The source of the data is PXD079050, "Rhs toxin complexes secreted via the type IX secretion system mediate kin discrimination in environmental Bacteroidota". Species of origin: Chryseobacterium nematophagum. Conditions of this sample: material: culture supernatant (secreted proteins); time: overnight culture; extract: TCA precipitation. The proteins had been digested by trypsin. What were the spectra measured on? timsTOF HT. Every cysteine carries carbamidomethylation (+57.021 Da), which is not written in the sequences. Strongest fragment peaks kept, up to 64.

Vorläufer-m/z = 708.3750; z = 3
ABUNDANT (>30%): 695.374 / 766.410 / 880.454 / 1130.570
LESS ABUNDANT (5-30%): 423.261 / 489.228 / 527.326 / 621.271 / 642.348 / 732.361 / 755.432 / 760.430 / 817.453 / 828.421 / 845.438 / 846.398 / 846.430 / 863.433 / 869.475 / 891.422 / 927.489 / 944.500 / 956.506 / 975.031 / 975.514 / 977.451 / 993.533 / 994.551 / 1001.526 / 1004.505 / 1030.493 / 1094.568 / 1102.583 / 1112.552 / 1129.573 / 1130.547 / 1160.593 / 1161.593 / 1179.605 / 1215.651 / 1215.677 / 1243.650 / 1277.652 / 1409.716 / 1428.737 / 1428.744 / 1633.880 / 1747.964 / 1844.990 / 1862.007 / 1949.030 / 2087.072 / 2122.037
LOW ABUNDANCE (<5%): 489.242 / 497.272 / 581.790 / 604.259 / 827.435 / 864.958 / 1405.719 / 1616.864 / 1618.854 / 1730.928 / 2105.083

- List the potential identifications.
  SSSNIDKLVGEINASNAYIK
Confidence: 99%

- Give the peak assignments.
  y8 (880.45), y6 (695.37), y7 (766.41), b11 (1130.57), y18 (1949.03), b9 (944.50), y9 (993.53), b8 (845.44), y11 (1179.61), b10 (1001.53), y16 (1747.96), y17 (1862.01), a11 (1102.58), b5 (489.23), b14 (1428.74), b12 (1243.65), y8-NH3 (863.43), b11-H2O (1112.55), b7 (732.36), y18^2 (975.03), y3 (423.26), b9-NH3 (927.49), y14^2 (760.43), y11-H2O (1161.59), y17-NH3 (1844.99), y9^2 (497.27), y16-NH3 (1730.93), b8-H2O (827.44), y15-H2O (1616.86), b6 (604.26), y11-NH3^2 (581.79)

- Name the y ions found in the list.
  y3, y6, y7, y8, y9, y11, y14, y16, y17 and y18.

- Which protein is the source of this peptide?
  OmpA-like domain-containing protein (D1631_17665, A0A3M7TMT7), residues 84 to 103; it is shared, with other genes numbering 1.

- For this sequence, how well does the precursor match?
  From the calculated m/z, 708.3708, an error of +5.9 ppm follows.